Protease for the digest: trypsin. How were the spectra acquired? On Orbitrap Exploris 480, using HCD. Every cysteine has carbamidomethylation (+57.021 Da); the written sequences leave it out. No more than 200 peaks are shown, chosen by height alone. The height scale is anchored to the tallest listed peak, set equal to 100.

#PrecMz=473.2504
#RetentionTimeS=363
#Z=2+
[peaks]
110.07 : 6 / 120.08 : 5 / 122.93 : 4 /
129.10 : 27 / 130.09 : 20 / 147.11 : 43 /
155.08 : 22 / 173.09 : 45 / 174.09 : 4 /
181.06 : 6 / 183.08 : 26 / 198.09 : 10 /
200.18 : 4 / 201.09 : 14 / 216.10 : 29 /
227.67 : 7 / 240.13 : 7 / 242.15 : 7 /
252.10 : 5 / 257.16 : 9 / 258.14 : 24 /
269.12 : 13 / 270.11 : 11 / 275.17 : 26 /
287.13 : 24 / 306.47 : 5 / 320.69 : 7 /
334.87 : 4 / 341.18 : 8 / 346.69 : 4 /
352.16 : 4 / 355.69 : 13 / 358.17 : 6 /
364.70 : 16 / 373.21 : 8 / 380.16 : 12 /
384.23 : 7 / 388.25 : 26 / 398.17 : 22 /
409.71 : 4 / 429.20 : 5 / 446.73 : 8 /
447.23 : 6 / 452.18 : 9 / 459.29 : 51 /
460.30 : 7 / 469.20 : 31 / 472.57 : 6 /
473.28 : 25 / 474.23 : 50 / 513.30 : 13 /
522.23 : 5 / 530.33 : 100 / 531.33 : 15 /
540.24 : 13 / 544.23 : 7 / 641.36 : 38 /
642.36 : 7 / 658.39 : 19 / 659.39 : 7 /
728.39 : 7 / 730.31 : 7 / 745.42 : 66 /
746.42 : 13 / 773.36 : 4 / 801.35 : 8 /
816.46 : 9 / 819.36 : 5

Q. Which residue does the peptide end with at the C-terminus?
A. Lysine, written K.

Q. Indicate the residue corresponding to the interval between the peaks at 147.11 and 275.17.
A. Peak-to-peak difference 128.06; matches glutamine (Q), residue mass 128.06.

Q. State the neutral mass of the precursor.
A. The value is 944.486 Da, the product of (m/z − 1.00728) and 2.

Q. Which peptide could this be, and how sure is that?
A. EASQAALQK
ID confidence: confident, 99%

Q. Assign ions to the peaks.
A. 129.10 is y1-H2O, 130.09 is y1-NH3, 147.11 is y1, 173.09 is a2, 174.09 is a2 iso1, 183.08 is b2-H2O, 198.09 is int SQ-H2O, 201.09 is b2, 216.10 is int SQ, 242.15 is int LQ, 257.16 is y2-H2O, 258.14 is y2-NH3, 269.12 is int ASQ-H2O, 270.11 is b3-H2O, 275.17 is y2, 287.13 is int ASQ, 364.70 is y7-NH3^2, 373.21 is y7^2, 388.25 is y3, 398.17 is b4-H2O, 459.29 is y4, 460.30 is y4 iso1, 469.20 is b5-H2O, 513.30 is y5-NH3, 530.33 is y5, 531.33 is y5 iso1, 540.24 is b6-H2O, 641.36 is y6-NH3, 642.36 is y6-NH3 iso1, 658.39 is y6, 659.39 is y6 iso1, 728.39 is y7-NH3, 745.42 is y7, 746.42 is y7 iso1, 816.46 is y8

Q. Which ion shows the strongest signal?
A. Peak m/z 530.33 -> y5: the last 5 residues (AALQK), charge 1+.

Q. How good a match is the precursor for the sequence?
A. Compared with the calculated m/z (473.2536), the error amounts to -6.8 ppm.